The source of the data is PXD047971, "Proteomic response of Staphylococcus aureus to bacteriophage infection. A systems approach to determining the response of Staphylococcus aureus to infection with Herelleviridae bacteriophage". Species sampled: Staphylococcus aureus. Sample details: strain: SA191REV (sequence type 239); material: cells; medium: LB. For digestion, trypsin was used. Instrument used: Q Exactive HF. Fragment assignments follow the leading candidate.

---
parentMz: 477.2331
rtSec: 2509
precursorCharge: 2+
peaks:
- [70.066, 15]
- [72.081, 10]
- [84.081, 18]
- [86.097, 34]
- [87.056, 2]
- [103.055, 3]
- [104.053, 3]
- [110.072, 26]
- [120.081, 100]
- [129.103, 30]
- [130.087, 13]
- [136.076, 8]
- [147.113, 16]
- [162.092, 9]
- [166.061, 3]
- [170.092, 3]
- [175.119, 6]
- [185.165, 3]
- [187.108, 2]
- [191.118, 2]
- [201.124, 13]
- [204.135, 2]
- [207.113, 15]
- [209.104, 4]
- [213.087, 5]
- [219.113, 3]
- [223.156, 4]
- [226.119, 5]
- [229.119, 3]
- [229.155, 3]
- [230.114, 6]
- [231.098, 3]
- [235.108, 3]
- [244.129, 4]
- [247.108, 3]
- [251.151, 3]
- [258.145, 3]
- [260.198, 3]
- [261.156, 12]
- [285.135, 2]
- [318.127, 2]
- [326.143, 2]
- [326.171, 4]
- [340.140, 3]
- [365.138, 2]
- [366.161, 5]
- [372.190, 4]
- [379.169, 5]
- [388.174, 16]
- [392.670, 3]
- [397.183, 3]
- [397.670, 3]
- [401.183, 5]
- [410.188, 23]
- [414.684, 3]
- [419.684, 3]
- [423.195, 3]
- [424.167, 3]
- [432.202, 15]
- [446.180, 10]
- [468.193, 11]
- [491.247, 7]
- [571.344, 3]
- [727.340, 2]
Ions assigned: 120.081 (imm(F)) | 86.097 (imm(L/I)) | 129.103 (y1-H2O) | 84.081 (imm(K-NH3)) | 147.113 (y1) | 207.113 (a2) | 130.087 (y1-NH3) | 261.156 (y2) | 491.247 (y4) | 244.129 (y2-NH3) | 372.190 (y3-H2O) | 235.108 (b2) | 87.056 (imm(N))
ID: FSDITENK
How sure: high
PTMs: none; Calculated mass: 952.4502 Da; Precursor error: +1.5 ppm; Matched intensity: 48%; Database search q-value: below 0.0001